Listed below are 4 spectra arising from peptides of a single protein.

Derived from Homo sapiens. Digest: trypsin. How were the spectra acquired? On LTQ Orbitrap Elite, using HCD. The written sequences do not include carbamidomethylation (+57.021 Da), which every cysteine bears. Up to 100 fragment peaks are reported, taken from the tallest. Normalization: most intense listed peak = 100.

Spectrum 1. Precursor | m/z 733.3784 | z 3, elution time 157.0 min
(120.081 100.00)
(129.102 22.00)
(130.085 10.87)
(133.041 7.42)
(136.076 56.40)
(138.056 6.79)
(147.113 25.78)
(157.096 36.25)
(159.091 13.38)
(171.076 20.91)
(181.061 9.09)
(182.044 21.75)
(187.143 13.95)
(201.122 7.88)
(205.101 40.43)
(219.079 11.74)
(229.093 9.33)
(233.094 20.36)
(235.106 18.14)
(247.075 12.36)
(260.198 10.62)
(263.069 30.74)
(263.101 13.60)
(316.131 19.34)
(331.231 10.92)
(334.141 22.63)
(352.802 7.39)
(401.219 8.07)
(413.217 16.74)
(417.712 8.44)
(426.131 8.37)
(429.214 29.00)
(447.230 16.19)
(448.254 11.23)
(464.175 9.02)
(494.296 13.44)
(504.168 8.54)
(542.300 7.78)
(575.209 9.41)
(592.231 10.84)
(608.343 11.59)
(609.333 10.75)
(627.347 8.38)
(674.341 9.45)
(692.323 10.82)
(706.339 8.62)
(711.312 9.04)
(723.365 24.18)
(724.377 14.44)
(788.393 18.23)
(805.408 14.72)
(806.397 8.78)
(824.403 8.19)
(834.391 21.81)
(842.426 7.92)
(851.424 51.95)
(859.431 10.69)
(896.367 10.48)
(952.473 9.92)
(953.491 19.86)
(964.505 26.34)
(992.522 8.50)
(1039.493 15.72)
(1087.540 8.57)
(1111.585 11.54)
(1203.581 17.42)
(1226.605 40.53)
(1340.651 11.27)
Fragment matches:
- 120.08: immonium F
- 129.10: y1-H2O
- 130.09: y1-NH3
- 136.08: immonium Y
- 147.11: y1
- 205.10: a2
- 229.09: int(NN)
- 233.09: b2
- 235.11: int(YA)
- 260.20: y2
- 263.10: int(DF)
- 316.13: b3-H2O
- 331.23: y3
- 334.14: b3
- 429.21: b4-H2O
- 447.23: b4
- 464.18: int(DNYA)
- 494.30: y4
- 542.30: b5-H2O
- 608.34: y5
- 674.34: b6
- 706.34: y6-NH3
- 723.37: y6
- 788.39: b7
- 834.39: y7-NH3
- 851.42: y7
- 859.43: b8
- 964.51: y8
- 1087.54: b10
- 1111.59: y9
- 1226.61: y10
Matches: {"TMTIINNAIDFIQDNYALK": 0.99}
Further peaks fit a co-eluting peptide: DM(+15.99)YSFLEDMGLK (2+, m/z 732.82): b2 263.07, b3 426.13, y4 448.25, y6 692.32, y7 805.41, y8 952.47

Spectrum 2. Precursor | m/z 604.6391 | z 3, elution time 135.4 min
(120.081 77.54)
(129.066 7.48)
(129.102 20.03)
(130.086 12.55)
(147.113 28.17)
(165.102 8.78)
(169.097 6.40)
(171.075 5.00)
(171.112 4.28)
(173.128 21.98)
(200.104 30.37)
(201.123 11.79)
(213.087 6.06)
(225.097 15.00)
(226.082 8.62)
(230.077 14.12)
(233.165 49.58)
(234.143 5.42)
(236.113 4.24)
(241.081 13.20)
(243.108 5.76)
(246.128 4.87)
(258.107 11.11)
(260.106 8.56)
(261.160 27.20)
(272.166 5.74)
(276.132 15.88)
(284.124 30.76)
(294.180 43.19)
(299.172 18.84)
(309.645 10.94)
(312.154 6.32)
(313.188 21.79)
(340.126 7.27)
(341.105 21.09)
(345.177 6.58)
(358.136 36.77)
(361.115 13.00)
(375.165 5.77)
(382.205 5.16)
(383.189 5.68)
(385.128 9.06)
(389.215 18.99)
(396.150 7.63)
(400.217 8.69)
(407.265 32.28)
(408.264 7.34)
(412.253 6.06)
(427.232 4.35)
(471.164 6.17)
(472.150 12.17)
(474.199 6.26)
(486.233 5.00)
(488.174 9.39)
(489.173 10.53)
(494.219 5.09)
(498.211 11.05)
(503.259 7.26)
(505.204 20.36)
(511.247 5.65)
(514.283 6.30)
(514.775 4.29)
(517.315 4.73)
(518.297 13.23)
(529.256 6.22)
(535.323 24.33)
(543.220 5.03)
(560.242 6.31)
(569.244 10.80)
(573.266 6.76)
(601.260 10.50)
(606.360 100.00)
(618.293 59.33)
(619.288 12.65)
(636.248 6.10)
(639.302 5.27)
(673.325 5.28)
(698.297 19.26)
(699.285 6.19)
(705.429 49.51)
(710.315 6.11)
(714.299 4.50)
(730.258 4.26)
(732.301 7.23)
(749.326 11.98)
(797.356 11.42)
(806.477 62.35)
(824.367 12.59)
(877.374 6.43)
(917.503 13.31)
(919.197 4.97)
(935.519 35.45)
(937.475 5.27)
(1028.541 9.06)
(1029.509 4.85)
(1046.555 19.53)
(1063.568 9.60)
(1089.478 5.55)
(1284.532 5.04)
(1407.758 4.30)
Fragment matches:
- 120.08: immonium F
- 129.10: y1-H2O
- 130.09: y1-NH3
- 147.11: y1
- 171.11: int(VA)
- 173.13: int(TV-CO)
- 200.10: int(AQ)
- 201.12: int(TV)
- 230.08: int(ND)
- 233.17: a2
- 243.11: int(QN)
- 258.11: int(QE)
- 260.11: int(MQ)
- 261.16: b2
- 276.13: int(FQ)
- 294.18: y2
- 299.17: int(VAQ)
- 313.19: int(AQL)
- 358.14: int(QND)
- 361.12: int(NDM)
- 389.22: b3
- 400.22: int(TVAQ)
- 407.27: y3
- 412.25: int(VAQL)
- 486.23: b4-NH3
- 489.17: int(QNDM)
- 503.26: b4
- 505.20: int(FQND)
- 517.32: y4-H2O
- 518.30: y4-NH3
- 535.32: y4
- 601.26: b5-NH3
- 606.36: y5
- 618.29: b5
- 705.43: y6
- 732.30: b6-NH3
- 749.33: b6
- 806.48: y7
- 917.50: y8-H2O
- 935.52: y8
- 1046.56: y9-NH3
- 1063.57: y9
- 1089.48: b9-H2O
Matches: {"IFQNDMQETVAQLFK": 0.99}

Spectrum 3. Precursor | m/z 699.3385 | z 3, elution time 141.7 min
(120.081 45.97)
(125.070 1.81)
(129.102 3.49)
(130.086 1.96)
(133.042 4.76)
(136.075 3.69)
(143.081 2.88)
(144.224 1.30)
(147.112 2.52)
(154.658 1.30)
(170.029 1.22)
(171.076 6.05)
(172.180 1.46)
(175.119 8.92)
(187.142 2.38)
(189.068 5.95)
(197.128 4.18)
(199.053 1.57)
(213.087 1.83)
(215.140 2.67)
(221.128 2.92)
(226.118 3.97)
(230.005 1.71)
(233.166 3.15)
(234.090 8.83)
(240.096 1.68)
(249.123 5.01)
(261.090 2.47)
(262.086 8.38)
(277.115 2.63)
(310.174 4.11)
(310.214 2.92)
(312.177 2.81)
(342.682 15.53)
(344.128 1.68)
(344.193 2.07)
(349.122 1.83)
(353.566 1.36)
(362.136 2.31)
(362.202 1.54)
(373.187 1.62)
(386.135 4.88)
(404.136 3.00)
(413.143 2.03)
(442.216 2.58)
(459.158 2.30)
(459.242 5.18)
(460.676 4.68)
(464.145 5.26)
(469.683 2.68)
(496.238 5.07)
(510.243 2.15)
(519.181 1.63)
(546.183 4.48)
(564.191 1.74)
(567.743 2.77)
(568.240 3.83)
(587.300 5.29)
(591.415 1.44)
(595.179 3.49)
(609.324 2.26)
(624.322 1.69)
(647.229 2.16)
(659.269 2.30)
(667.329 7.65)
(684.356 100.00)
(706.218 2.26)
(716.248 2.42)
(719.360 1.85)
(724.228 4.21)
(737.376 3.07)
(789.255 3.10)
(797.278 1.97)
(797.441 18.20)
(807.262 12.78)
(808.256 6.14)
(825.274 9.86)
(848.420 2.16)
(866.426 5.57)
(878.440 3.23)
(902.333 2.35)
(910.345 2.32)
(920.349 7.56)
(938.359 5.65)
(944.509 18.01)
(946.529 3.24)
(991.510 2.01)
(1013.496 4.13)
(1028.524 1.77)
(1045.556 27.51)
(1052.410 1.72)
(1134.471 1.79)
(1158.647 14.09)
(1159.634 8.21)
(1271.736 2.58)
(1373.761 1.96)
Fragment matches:
- 120.08: immonium F
- 133.04: a1
- 175.12: y1
- 197.13: int(TI-H2O)
- 215.14: int(TI)
- 221.13: int(TF-CO)
- 226.12: int(PQ)
- 234.09: a2
- 249.12: int(TF)
- 261.09: int(ME)
- 262.09: b2
- 312.18: y2
- 342.68: y5 2+
- 344.13: int(MET-H2O)
- 362.14: int(MET)
- 373.19: int(PQF)
- 442.22: y3-NH3
- 459.24: y3
- 464.15: b4
- 510.24: int(PQFH)
- 587.30: y4
- 595.18: b5
- 667.33: y5-NH3
- 684.36: y5
- 706.22: b6-H2O
- 724.23: b6
- 797.28: a7
- 797.44: y6
- 807.26: b7-H2O
- 825.27: b7
- 920.35: b8-H2O
- 938.36: b8
- 944.51: y7
- 1028.52: y8-NH3
- 1045.56: y8
- 1134.47: b10-H2O
- 1158.65: y9
- 1271.74: y10
Matches: {"CTSDMETILTFIPQFHR": 0.99}

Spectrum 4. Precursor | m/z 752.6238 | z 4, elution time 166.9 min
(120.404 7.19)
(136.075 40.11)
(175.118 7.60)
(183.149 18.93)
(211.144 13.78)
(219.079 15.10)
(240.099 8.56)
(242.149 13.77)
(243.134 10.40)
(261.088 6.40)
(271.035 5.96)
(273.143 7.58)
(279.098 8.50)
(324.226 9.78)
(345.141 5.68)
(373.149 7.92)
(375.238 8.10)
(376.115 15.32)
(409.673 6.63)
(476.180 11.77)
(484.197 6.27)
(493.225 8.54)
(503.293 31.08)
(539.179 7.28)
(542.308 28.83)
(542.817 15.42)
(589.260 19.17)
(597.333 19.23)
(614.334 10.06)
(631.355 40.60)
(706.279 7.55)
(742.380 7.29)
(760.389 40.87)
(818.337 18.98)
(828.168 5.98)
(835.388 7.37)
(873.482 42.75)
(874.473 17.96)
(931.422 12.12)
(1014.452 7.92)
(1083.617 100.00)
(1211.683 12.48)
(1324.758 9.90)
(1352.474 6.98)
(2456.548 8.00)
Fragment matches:
- 136.08: immonium Y
- 175.12: y1
- 183.15: int(PL-CO)
- 211.14: int(PL)
- 219.08: b2
- 242.15: int(QL)
- 243.13: int(EI)
- 261.09: int(ME)
- 279.10: int(YD)
- 324.23: int(PLL)
- 345.14: int(SEQ)
- 375.24: y3
- 376.12: int(DME)
- 476.18: b4
- 493.23: int(DLTY)
- 503.29: y5
- 539.18: int(YDME)
- 542.31: y10 2+
- 589.26: b5
- 597.33: y11-H2O 2+
- 614.33: y6-NH3
- 631.36: y6
- 742.38: y7-H2O
- 760.39: y7
- 818.34: b7
- 873.48: y8
- 931.42: b8
- 1014.45: b9-H2O
- 1083.62: y10
- 1211.68: y11
- 1324.76: y12
Matches: {"MSEQLNDLTYDMEILQPLLEQGASLR": 0.99}

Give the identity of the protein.
Multimerin-1 (MMRN1, Q13201).

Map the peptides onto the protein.
IFQNDMQETVAQLFK (397-411), MSEQLNDLTYDMEILQPLLEQGASLR (635-660), TMTIINNAIDFIQDNYALK (731-749), CTSDMETILTFIPQFHR (765-781).

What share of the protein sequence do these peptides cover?
covered=77; length=1228 residues; coverage=6%